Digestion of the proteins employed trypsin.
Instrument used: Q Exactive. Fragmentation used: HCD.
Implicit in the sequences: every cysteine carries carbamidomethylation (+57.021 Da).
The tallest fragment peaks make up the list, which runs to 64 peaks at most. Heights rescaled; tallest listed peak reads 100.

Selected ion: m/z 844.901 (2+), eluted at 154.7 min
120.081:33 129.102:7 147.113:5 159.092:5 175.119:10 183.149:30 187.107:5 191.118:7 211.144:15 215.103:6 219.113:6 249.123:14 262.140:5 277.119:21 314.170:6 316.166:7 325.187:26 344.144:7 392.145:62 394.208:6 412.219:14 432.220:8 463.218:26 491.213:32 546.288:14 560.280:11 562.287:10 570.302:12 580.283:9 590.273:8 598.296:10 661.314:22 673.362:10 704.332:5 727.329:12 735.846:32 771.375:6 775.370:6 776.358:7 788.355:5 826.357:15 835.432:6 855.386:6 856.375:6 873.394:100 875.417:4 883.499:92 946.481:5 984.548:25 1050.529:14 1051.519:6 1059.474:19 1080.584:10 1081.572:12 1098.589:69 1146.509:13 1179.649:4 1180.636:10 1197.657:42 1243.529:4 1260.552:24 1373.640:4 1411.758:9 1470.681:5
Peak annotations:
* 147.113 = y1 +K
* 262.140 = y2 +D
* 546.288 = y5 +GNL
* 661.314 = y6 +N[+0.9840]
* 873.394 = y8 +PD
* 1059.474 = y9 +W
* 1146.509 = y10 +S
* 1260.552 = y11 +N
* 1373.640 = y12 +L
* 1470.681 = y13 +P
* 735.846 = y13^2
* 219.113 = b2 +FA
* 316.166 = b3 +P
* 129.102 = y1-18
* 855.386 = y8-18
* 856.375 = y8-17
* 1243.529 = y11-17
* 727.329 = y13-17^2
* 191.118 = a2
* 325.187 = PLN internal
* 412.219 = PLNS internal
* 598.296 = PLNSW internal
* 120.081 = imm. F
* 159.092 = imm. W
Assignment: FAPLNSWPDN[+0.9840]GNLDK
Confidence: 98%
Modified residues: deamidation on N10 | Explained intensity: 37% | Stretches of unproven order: F1-A2, P8-D9, G11-L13